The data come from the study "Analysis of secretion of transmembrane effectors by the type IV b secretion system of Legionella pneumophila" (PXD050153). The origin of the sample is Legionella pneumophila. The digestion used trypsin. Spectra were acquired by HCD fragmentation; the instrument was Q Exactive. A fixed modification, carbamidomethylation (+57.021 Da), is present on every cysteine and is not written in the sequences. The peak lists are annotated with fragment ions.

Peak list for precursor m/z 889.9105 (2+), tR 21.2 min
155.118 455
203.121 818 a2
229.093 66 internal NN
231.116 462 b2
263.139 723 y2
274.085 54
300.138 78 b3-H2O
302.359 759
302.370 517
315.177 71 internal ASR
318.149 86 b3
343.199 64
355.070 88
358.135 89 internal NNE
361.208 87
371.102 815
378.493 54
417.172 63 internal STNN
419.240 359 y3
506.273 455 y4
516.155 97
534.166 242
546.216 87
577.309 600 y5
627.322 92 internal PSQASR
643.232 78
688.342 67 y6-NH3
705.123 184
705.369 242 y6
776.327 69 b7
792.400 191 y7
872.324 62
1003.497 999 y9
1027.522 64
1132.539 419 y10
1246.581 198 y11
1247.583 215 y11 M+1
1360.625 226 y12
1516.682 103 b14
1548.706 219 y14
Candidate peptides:
- VMSTNNENPSQASRPF, probability 0.99
Mods: none
Elemental formula: C73H115N23O27S
Monoisotopic mass: 1777.8053 Da
Precursor mass error: +0.6 ppm
Explained intensity: 65%
Backbone bonds with an ion: 12 of 15
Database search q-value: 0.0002
Measured neutral mass: 1777.806 Da
Order taken from the database: V1-M2, N8-P9, P15-F16